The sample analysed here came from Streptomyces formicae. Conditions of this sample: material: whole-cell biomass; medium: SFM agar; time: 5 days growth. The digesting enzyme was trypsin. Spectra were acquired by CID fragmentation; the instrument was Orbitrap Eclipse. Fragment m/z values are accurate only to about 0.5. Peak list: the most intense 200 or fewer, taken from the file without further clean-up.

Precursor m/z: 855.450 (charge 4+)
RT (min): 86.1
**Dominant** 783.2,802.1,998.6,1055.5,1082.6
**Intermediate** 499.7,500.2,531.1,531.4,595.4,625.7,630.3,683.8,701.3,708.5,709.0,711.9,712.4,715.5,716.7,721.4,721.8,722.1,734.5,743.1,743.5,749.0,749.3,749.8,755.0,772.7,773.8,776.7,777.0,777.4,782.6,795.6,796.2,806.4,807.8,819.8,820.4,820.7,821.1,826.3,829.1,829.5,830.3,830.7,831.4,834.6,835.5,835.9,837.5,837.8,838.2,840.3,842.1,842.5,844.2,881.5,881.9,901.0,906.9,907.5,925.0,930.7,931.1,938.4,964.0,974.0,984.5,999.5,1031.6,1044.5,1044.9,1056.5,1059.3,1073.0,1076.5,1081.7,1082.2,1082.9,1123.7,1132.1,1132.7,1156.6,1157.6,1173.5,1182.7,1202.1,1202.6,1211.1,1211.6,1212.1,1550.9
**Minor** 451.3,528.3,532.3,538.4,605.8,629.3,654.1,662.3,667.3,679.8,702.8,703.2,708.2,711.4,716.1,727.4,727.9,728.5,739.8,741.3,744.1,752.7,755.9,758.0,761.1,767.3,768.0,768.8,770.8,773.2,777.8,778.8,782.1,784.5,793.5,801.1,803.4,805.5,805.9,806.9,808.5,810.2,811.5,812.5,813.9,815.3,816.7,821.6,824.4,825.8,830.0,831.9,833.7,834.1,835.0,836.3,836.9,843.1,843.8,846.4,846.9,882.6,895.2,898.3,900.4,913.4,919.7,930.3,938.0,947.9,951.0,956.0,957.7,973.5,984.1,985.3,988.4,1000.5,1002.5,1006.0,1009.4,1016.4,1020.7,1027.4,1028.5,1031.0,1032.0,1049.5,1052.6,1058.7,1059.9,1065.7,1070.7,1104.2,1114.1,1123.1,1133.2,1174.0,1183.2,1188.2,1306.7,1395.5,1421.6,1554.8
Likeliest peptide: AHDVSAESVLSLRPTVVLADTTTGPAEAVDQIR
Match probability: 99%
Alternative assignments: none in contention
Modifications: none
Elemental formula: C146H244N42O52
Calculated mass: 3417.7740 Da
Source protein: Heme ABC transporter, cell surface heme and hemoprotein receptor HmuT (KY5_2270, A0A291Q6W2)
Protein's organism: Streptomyces formicae
Observed mass: 3417.771 Da
Residues the ladder does not order: A1-V9, S11-T15, L18-T22, A26-E27, D30-I32
Assigned peaks:
| m/z | ion |
|---|---|
| 998.6 | y9 |
| 1082.6 | b32(3+) |
| 1055.5 | y10 |
| 829.5 | y16(2+) |
| 999.5 | y9 iso1 |
| 782.6 | b15(2+) |
| 842.1 | y24(3+) |
| 701.3 | y6 |
| 1211.6 | b24(2+) |
| 1156.6 | y11 |
| 1056.5 | y10 iso1 |
| 930.7 | b28(3+) |
| 531.1 | y4 |
| 840.3 | b25(3+) |
| 630.3 | y5 |
| 1157.6 | y11 iso1 |
| 1009.4 | b10 |